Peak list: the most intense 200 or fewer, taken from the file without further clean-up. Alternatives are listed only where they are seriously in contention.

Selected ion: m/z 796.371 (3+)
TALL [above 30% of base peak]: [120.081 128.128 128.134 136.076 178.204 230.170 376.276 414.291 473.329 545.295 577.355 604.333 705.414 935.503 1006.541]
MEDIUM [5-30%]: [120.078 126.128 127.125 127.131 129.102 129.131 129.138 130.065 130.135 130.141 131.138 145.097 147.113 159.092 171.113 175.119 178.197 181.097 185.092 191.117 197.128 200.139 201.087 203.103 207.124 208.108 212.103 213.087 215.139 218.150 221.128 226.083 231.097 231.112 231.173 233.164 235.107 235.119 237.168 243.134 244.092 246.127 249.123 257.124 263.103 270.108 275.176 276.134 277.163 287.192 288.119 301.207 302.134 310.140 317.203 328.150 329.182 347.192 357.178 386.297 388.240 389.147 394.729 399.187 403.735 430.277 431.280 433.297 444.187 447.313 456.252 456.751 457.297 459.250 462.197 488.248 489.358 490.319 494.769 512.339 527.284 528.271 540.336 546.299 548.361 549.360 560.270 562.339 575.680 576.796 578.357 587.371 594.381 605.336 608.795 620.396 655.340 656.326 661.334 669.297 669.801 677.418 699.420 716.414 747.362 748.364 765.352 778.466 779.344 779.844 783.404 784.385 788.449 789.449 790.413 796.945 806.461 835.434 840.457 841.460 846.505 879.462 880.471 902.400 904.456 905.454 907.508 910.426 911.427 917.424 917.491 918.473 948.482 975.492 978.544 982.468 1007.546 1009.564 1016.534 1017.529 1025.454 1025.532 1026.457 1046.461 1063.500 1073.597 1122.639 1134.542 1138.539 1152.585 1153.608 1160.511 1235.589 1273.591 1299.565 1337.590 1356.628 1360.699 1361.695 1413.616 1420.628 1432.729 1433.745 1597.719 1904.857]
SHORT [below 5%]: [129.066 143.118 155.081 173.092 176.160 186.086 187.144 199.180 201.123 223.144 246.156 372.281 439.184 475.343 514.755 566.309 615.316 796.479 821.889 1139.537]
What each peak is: y_1 +R = 175.119; y_2 +A = 246.156; y_4 +AL = 430.277; y_7 +SDD = 747.362; y_8 +Y = 910.426; y_9 +D = 1025.454; y_10 +L = 1138.539; b_1 +[TMT6plex]-G = 287.192; b_3 +IG = 457.297; b_4 +M[Oxidation] = 604.333; b_5 +W = 790.413; b_6 +N = 904.456; b_7 +A = 975.492; b_4-CH4SO = 540.336; b_6-CH4SO = 840.457; b_8-CH4SO = 1025.532; a_2 = 372.281; imm Y = 136.076; imm W = 159.092; intact tag = 230.170; reporter ion = 126.128; reporter ion = 127.125; reporter ion = 127.131; reporter ion = 128.128; reporter ion = 128.134; reporter ion = 129.131; reporter ion = 129.138; reporter ion = 130.135; reporter ion = 130.141; reporter ion = 131.138; intact tag isotope = 231.173; y_4 isotope = 431.280; b_4 isotope = 605.336; y_7 isotope = 748.364; b_6-CH4SO isotope = 841.460; b_6 isotope = 905.454; y_8 isotope = 911.427; y_9 isotope = 1026.457; y_10 isotope = 1139.537
Assignment: [TMT6plex]-GIGM[Oxidation]WNANC[Carbamidomethyl]LDYSDDALAR [near certain]
Mods: a TMT 6/10/11-plex tag on the N-terminus, oxidation on M4 and carbamidomethylation on C9
Calculated monoisotopic mass: 2386.0885 Da
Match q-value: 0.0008
Species: Mus musculus
Measured neutral mass: 2386.091 Da
Stretches of unproven order: I2-G3, N8-C9, S13-D15, A16-L17

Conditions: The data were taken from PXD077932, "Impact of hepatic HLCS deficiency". The analysed material came from Mus musculus. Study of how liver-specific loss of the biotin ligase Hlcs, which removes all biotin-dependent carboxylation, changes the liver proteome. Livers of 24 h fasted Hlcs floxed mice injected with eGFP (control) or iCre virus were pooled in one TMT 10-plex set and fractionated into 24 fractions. Sample details: run type: fraction series; material: liver; genotype: Hlcs floxed; time: 24 h fasted; tmt mix: eGFP-injected control and iCre-injected Hlcs liver knockout; fraction: 13. Digestion enzyme: trypsin. Instrument = Orbitrap Fusion Lumos; fragmentation = HCD.